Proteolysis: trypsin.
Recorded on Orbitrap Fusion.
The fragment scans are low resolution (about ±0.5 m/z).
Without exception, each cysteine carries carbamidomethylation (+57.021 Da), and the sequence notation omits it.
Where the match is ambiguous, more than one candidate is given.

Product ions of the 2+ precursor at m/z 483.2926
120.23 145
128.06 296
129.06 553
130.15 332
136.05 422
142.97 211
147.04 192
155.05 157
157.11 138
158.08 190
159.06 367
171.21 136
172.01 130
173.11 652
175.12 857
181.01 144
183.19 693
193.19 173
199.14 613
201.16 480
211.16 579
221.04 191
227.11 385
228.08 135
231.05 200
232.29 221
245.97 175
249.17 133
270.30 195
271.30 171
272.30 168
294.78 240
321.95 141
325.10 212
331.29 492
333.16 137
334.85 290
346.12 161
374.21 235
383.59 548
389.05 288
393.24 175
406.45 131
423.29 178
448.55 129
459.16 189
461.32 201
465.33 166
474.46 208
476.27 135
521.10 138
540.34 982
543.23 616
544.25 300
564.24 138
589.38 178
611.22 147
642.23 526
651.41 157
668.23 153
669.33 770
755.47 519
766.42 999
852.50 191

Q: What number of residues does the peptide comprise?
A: It contains 9 residues.

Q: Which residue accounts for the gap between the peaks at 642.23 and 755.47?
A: The match is leucine or isoleucine (L/I): gap 113.24, residue mass 113.08.

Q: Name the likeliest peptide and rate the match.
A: LPIVPDGVR (prob. 99%)

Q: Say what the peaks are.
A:
y1-H2O 157.11
y1-NH3 158.08
y1 175.12
a2 183.19
b2-H2O 193.19
b2 211.16
y3 331.29
b4 423.29
precursor-H2O 2+ 474.46
y5 543.23
y5 M+1 544.25
y6 642.23
y7 755.47
y8 852.50

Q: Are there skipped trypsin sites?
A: Zero missed sites.

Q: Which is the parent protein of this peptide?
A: Trehalose import ATP-binding protein SugC (MSMEI_5420, I7GEG9), residues 246 to 254.

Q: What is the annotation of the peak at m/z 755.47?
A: Ion y7 is the peak at m/z 755.47: the last 7 residues (IVPDGVR), charge 1+.

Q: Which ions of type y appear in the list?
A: y1, y3, y5, y6, y7 and y8.